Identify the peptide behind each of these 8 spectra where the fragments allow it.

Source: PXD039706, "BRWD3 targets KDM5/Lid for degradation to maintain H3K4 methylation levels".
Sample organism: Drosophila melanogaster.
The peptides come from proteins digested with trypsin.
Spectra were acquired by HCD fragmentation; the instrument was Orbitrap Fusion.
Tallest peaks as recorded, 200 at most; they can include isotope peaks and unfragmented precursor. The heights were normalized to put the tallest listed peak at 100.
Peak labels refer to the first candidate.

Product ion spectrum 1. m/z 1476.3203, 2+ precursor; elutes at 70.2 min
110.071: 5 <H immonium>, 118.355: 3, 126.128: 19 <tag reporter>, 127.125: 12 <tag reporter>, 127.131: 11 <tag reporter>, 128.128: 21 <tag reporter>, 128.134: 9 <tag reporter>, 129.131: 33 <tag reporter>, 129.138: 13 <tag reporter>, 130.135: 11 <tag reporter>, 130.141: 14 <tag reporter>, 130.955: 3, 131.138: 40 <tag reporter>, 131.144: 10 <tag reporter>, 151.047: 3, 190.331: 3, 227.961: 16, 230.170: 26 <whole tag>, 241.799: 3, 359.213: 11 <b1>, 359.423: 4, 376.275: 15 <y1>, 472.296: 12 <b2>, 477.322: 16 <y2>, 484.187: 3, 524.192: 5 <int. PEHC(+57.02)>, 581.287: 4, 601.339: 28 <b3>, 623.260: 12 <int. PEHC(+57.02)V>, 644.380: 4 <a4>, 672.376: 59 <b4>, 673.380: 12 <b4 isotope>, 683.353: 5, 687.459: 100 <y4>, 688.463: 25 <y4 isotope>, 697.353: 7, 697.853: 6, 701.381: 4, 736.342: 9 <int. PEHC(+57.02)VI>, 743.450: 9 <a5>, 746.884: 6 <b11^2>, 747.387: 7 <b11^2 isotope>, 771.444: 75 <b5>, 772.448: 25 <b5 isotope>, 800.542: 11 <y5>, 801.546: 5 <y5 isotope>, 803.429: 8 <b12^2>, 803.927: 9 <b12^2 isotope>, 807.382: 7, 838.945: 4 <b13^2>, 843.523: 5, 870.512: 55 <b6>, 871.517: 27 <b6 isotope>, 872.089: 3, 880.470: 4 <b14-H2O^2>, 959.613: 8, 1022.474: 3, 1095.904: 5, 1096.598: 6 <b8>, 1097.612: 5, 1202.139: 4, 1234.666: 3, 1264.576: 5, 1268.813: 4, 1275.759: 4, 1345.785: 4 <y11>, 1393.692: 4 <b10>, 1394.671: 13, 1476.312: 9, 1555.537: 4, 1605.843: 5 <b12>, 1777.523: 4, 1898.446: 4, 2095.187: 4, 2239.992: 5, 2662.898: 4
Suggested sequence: (+229.16)-ELEAVVPEHC(+57.02)VIATNTSAIPITK(+229.16) via the M+1 peak - confident, 99%

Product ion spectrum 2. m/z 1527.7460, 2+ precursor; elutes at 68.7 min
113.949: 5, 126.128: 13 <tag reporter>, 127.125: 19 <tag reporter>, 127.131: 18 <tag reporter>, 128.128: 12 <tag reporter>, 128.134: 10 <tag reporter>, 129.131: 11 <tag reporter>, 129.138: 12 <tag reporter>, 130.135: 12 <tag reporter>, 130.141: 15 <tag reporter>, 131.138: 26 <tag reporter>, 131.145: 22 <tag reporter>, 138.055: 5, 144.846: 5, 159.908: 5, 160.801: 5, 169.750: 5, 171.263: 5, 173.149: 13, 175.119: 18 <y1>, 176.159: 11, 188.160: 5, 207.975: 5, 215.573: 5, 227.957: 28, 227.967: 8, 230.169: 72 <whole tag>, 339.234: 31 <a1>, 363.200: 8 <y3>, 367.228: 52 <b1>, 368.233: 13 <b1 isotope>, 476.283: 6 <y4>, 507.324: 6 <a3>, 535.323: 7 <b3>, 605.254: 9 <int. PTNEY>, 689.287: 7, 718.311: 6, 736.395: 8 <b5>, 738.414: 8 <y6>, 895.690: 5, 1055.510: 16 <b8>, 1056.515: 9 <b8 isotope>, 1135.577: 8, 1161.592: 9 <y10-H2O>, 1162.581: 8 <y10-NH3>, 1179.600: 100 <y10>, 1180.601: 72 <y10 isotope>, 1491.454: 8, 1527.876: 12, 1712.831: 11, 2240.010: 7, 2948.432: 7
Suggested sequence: (+229.16)-HPASNFGDVSTFGNVDPTNEYVISTR via the M+1 peak - probable, 90%

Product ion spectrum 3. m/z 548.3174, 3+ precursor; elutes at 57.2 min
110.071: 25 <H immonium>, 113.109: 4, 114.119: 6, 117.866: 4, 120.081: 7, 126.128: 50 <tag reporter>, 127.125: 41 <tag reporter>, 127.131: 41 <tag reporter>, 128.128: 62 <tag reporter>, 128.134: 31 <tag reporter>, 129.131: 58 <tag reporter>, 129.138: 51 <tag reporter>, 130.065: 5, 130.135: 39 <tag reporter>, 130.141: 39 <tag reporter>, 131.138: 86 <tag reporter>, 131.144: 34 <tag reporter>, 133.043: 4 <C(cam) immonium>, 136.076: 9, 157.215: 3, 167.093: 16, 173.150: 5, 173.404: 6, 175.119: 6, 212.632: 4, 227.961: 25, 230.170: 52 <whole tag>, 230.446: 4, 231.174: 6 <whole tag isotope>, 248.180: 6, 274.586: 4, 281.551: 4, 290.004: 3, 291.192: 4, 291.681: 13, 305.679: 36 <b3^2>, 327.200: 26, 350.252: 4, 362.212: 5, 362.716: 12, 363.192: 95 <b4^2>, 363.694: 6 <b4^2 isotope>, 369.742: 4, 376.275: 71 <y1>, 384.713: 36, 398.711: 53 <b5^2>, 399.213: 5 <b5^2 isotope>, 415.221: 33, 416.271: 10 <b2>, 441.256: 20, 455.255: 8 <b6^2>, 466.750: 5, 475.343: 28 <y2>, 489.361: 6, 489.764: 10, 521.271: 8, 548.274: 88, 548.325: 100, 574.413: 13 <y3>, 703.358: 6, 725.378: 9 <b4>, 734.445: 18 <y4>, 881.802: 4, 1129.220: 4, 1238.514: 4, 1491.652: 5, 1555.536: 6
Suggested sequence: (+229.16)-SVH(+57.02)DALC(+57.02)VVK(+229.16) - likely, 75%

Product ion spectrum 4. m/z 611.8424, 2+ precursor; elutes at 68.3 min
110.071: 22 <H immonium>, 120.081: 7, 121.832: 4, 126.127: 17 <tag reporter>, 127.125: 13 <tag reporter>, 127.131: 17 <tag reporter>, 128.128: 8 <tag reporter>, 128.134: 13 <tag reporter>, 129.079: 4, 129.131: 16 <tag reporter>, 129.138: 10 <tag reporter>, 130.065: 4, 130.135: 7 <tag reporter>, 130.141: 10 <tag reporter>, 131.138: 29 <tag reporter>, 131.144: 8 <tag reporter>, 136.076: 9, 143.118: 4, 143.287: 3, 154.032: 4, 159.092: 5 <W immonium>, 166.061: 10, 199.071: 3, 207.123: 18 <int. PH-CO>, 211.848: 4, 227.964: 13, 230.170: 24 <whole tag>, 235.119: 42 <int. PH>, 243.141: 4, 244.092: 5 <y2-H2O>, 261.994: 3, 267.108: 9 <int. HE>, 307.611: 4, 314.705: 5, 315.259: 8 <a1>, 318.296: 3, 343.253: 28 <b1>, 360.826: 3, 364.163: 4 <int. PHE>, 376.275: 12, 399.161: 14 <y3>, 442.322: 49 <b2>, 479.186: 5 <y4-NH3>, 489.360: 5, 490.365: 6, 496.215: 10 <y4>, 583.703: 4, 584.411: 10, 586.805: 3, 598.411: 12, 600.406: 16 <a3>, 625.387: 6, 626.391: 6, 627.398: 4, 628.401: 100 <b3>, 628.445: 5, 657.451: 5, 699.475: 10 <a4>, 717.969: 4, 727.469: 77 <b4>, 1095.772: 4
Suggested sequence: (+229.16)-LVWVPHEN - probable, 95%

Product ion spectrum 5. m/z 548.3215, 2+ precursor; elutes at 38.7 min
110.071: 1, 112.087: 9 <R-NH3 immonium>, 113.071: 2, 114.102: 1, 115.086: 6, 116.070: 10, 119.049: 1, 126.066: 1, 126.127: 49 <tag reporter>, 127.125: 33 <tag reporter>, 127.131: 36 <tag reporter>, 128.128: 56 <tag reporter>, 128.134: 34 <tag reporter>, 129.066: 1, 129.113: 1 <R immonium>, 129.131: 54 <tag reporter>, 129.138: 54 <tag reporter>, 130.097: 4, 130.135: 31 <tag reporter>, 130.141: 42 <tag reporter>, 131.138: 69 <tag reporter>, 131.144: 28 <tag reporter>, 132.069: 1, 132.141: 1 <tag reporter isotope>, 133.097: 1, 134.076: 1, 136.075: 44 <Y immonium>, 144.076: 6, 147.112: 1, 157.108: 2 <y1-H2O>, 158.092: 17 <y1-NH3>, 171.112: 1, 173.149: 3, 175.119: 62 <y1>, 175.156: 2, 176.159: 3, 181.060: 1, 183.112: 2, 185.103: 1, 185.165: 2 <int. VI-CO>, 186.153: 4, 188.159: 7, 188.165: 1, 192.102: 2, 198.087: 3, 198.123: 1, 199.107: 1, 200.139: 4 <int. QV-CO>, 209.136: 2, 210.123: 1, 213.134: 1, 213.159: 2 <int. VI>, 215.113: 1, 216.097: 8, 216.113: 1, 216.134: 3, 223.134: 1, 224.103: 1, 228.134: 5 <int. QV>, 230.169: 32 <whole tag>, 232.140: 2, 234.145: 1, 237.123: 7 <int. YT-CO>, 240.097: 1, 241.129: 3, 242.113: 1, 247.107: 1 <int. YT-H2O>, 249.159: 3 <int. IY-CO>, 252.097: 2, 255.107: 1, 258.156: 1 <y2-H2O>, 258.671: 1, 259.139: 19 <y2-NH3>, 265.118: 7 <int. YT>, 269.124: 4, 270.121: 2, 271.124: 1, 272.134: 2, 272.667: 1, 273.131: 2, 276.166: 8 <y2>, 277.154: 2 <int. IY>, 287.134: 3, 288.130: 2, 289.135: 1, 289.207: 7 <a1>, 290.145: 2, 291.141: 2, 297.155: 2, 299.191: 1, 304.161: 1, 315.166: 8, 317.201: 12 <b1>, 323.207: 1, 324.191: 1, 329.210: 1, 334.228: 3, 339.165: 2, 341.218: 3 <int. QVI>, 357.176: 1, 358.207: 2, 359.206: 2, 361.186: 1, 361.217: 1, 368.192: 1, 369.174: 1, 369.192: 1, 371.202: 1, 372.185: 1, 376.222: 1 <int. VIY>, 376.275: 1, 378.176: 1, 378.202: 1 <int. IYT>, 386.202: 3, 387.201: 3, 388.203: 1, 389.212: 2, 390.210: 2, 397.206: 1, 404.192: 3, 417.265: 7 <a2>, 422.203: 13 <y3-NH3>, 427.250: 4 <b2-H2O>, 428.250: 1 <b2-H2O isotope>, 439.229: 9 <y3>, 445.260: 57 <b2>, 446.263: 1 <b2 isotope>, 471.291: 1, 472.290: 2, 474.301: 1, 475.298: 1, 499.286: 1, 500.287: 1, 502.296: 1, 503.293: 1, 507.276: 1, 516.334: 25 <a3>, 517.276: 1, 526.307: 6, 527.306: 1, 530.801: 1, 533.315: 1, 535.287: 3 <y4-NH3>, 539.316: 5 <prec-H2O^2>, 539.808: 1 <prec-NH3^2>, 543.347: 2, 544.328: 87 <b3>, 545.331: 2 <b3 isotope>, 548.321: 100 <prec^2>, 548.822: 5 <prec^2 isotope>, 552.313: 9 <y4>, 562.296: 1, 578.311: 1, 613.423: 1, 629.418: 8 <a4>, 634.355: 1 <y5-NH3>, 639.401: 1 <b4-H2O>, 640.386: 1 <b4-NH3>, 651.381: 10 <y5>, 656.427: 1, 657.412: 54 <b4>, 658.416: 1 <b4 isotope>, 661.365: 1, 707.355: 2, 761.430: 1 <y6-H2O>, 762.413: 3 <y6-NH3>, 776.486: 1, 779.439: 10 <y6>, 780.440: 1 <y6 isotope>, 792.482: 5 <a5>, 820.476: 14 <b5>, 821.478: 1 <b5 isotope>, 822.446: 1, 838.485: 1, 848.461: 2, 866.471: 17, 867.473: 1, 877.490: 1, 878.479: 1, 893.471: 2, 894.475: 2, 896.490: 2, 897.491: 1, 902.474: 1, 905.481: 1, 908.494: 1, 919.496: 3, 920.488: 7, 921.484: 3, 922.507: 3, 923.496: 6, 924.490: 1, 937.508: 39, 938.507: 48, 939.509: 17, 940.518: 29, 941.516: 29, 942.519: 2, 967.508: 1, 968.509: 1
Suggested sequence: (+229.16)-SQVIYTR - confident, 99%

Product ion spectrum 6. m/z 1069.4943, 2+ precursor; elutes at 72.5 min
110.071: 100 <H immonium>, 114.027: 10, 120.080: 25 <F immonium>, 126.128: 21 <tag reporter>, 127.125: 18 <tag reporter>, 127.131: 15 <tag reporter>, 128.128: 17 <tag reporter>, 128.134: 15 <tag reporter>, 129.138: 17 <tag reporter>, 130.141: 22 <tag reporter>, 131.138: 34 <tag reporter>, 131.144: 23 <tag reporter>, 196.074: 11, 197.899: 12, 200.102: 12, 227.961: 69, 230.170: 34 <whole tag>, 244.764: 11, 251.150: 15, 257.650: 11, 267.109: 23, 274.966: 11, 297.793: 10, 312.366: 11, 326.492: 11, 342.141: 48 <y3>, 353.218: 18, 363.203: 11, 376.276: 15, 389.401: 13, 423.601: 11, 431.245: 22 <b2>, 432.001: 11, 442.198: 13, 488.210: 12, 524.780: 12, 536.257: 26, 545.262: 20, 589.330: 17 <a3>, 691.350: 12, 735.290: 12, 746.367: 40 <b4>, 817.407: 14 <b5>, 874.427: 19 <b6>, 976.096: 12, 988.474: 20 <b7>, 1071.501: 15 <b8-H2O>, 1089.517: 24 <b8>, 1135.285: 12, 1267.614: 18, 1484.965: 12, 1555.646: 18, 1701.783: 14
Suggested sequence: (+229.16)-SNWEAGNTFTC(+57.02)SVLHEG - probable, 90%

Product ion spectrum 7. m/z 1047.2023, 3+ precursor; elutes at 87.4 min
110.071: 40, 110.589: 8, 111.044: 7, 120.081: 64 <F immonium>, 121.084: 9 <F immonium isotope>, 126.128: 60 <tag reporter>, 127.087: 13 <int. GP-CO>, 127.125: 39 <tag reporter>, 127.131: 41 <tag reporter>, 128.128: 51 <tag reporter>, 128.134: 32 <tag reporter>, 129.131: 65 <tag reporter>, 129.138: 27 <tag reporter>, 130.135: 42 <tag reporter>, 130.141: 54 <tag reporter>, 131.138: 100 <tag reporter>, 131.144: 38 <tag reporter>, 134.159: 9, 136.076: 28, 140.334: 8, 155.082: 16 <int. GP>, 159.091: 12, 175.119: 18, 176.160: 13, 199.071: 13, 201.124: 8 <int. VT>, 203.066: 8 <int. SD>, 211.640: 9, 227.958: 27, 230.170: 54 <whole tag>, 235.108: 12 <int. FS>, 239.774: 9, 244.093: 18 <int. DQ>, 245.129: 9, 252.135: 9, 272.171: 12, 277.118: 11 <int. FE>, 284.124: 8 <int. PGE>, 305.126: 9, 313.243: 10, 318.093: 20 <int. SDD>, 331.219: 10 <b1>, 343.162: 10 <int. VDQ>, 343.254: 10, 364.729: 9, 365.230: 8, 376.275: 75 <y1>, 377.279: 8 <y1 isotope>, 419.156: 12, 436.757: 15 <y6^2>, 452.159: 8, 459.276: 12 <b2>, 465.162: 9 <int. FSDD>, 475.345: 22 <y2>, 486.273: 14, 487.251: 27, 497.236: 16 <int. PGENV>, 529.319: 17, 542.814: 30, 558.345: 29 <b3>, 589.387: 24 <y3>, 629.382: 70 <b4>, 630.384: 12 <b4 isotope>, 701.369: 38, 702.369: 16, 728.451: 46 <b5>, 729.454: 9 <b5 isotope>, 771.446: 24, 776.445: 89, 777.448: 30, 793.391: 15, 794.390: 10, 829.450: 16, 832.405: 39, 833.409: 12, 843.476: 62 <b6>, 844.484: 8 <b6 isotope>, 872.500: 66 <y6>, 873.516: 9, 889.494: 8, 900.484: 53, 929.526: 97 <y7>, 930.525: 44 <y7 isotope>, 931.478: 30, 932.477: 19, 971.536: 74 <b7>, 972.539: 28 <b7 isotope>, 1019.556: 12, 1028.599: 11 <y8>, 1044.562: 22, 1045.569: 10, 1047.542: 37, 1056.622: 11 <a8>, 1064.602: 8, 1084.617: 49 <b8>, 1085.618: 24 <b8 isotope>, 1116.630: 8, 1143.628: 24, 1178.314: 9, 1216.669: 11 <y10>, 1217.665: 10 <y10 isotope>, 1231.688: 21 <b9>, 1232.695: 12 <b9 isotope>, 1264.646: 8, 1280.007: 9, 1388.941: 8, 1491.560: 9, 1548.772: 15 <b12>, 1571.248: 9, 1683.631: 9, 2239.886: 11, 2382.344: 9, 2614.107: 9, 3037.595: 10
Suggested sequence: (+229.16)-TQVAVDQLFSDDFEVTSVGPGENVK(+229.16) - probable, 90%

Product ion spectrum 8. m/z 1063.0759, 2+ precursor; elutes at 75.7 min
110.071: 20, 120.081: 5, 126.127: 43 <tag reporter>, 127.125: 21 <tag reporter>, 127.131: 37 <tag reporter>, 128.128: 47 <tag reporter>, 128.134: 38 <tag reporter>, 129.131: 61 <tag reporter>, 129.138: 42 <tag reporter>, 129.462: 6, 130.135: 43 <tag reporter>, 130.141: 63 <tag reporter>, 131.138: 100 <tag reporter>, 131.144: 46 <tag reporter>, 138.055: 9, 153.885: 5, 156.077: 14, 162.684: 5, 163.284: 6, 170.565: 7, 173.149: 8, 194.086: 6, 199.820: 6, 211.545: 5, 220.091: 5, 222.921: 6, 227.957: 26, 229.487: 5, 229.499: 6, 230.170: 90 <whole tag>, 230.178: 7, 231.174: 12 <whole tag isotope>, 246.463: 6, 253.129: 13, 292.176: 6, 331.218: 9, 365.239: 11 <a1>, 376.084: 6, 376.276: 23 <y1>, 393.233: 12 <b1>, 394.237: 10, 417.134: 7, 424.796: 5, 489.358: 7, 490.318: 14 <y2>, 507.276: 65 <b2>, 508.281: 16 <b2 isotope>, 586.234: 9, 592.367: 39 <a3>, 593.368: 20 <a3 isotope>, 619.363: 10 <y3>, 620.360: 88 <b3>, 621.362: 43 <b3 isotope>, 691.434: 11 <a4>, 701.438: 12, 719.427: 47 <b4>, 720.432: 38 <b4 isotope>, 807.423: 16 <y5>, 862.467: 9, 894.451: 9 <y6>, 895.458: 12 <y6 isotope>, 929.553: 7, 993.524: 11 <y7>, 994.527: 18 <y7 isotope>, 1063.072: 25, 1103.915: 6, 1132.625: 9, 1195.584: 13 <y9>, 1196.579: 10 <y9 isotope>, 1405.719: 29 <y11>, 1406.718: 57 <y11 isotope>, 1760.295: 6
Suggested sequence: (+229.16)-YNLVPISDVSGMENK(+229.16) via the M+1 peak - confident, 99%